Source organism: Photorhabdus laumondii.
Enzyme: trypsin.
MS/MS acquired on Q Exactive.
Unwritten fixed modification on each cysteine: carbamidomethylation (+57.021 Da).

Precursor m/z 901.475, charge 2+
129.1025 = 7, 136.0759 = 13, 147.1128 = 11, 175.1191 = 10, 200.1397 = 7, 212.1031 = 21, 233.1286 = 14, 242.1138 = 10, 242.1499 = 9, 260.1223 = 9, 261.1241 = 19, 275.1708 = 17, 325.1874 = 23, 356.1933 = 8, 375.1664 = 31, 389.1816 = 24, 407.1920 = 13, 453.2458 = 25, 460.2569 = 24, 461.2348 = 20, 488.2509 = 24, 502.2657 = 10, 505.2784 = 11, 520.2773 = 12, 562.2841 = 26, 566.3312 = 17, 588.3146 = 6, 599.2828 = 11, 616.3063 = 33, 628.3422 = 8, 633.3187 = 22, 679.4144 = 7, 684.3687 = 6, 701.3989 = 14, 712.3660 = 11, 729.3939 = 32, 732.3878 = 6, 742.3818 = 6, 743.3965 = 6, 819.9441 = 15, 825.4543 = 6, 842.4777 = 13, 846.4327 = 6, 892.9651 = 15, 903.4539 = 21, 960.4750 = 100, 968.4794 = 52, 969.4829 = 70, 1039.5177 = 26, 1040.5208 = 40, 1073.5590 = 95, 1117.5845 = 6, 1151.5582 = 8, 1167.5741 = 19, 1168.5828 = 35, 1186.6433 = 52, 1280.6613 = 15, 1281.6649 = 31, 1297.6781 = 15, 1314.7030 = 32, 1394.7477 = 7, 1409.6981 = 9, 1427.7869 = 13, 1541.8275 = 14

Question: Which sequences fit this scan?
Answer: YPNLQIIGGNVATGEGAK (0.99)

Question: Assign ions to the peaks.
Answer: y(1)-H2O = 129.1025; imm. Y = 136.0759; y(1) = 147.1128; y(2)-H2O = 200.1397; int(PN) = 212.1031; a(2) = 233.1286; int(LQ) = 242.1499; b(2) = 261.1241; y(3) = 275.1708; int(PNL) = 325.1874; int(NLQ) = 356.1933; b(3) = 375.1664; int(PNLQ) = 453.2458; a(4) = 460.2569; y(5) = 461.2348; b(4) = 488.2509; y(6) = 562.2841; int(PNLQI) = 566.3312; a(5) = 588.3146; b(5)-NH3 = 599.2828; b(5) = 616.3063; y(7) = 633.3187; int(PNLQII) = 679.4144; a(6) = 701.3989; b(6)-NH3 = 712.3660; b(6) = 729.3939; y(8) = 732.3878; y(17)(2+) = 819.9441; b(7)-NH3 = 825.4543; b(7) = 842.4777; y(9) = 846.4327; p-NH3(2+) = 892.9651; y(10) = 903.4539; y(11) = 960.4750; y(12) = 1073.5590; y(13) = 1186.6433; y(14)-NH3 = 1297.6781; y(14) = 1314.7030; y(15) = 1427.7869; y(16) = 1541.8275

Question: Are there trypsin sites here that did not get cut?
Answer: Count: 0.

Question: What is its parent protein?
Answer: Inosine-5'-monophosphate dehydrogenase (guaB, A0A6L9JFE6), residues 268 to 285.

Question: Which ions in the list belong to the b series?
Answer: b2, b3, b4, b5, b6 and b7.

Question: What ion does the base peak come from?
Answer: At m/z 960.4750: y(11), corresponding to the last 11 residues (GGNVATGEGAK), charge 1+.